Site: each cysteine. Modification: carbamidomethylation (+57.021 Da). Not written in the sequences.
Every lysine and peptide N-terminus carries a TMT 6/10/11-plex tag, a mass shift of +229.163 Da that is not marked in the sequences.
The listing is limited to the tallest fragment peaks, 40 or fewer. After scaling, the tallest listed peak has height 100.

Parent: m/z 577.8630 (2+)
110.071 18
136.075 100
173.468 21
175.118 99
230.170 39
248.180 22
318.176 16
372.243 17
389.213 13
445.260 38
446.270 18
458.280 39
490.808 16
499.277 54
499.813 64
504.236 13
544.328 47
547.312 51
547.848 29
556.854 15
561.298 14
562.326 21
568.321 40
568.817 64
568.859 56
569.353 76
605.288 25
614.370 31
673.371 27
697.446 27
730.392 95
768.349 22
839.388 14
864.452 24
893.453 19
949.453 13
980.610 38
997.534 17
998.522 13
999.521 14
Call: unknown
Precursor neutral mass: 1153.711 Da

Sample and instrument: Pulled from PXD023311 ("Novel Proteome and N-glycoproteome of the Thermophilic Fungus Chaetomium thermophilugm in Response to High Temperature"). Material from Thermochaetoides thermophila was analysed. Experimental condition: strain: CGMCC 3.17990; material: mycelium; medium: CCM medium; time: 3 days growth; temperature: 30, 50 and 55 °C mixed in one TMT set; fraction: 5. Protease for the digest: trypsin. Acquisition details: instrument Q Exactive Plus, fragmentation HCD.